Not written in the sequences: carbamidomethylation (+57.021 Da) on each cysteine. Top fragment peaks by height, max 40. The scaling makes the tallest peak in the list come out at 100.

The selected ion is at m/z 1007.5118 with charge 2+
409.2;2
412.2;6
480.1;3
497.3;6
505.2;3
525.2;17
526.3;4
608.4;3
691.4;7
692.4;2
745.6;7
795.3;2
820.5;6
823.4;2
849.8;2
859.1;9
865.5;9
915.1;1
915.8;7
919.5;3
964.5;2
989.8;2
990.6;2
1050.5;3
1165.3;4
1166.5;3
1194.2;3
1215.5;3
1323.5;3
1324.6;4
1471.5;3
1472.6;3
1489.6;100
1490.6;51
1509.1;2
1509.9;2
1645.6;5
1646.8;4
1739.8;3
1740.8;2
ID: ALLAGVPNLDMVESVDDQK
P(correct): 0.99
Formula: C86H144N22O31S; Monoisotopic mass: 2013.0089 Da; Precursor error: +0.1 ppm; Intensity explained: 79%; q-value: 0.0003; Stretches of unproven order: A1-L3, G5-V6, P7-L9, S14-V15, Q18-K19
Annotation: {"y4": 505.2, "y6": 691.4, "y7": 820.5, "y8": 919.5, "y9": 1050.5, "y10": 1165.3, "y13": 1489.6, "y15": 1645.6, "y16^2": 859.1, "b6": 525.2, "b10": 964.5, "b13": 1323.5, "b17": 1739.8, "y13-18": 1471.5, "y13-17": 1472.6, "a6": 497.3, "b6+i": 526.3, "y6+i": 692.4, "y10+i": 1166.5, "y13+i": 1490.6, "b17+i": 1740.8}

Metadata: The biological source of the sample is Oryza sativa. The sample: material: undifferentiated cultured cells; extract: tryptic digest. The proteins underwent trypsin digestion. Instrument of acquisition: LTQ Orbitrap. Fragment tolerance: 0.5 m/z.